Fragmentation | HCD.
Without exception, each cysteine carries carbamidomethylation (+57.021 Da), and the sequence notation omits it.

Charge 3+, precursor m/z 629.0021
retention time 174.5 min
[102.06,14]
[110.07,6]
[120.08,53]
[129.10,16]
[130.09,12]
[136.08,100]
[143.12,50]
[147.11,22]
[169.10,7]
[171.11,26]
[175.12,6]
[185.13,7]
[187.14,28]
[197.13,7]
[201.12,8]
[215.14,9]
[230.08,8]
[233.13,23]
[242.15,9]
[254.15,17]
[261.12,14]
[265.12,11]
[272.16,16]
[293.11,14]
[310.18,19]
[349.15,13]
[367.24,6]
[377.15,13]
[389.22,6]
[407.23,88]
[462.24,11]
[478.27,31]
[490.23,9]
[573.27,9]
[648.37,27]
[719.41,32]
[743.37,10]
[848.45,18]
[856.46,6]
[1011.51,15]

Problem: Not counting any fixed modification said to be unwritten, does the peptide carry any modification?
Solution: No, none to report.

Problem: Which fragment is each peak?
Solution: 102.06 (imm. E); 120.08 (imm. F); 129.10 (y1-H2O+); 130.09 (y1-NH3+); 136.08 (imm. Y); 143.12 (a2+); 147.11 (y1+); 169.10 (internal-AP); 171.11 (b2+); 185.13 (internal-LA); 187.14 (internal-TL-CO); 197.13 (internal-TL-H2O); 201.12 (internal-VT); 215.14 (internal-TL); 230.08 (internal-DGG); 233.13 (internal-PY-CO); 242.15 (internal-AGL); 254.15 (b3-H2O+); 261.12 (internal-PY); 265.12 (internal-YE-CO); 272.16 (b3+); 293.11 (internal-YE); 310.18 (y2+); 367.24 (b4-H2O+); 377.15 (internal-DGGF); 389.22 (y3-H2O+); 407.23 (y3+); 478.27 (y4+); 648.37 (y6+); 719.41 (y7+); 743.37 (b8-H2O+); 848.45 (y8+); 856.46 (b9-H2O+); 1011.51 (y9+)

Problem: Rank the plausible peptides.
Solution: AVTLDGGFIYEAGLAPYK, probability 0.99

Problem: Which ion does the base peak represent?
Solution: m/z: 136.08 | Ion: imm. Y | Description: the immonium ion of tyrosine

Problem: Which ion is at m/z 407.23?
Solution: m/z 407.23: y3+, the last 3 residues (PYK), charge 1+.

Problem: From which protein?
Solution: Lactotransferrin (LTF, P02788), residues 75 to 92.